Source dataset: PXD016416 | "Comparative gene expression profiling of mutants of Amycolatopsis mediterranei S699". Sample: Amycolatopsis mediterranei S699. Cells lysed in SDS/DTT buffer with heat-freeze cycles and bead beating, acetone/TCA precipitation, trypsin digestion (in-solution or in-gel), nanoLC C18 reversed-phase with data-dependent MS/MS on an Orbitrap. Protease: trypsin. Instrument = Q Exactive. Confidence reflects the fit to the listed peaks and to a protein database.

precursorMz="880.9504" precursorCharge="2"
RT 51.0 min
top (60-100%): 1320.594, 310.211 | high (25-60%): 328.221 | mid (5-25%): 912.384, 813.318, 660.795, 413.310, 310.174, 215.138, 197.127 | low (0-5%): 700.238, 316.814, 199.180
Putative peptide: ITLIPDDGGEEIVFDK - 60%
Observed mass: 1759.886 Da
Matched peaks: 1320.59 y12, 660.80 y12++, 215.14 b2 +IT, 328.22 b3 +L, 197.13 b2-H2O, 310.21 b3-H2O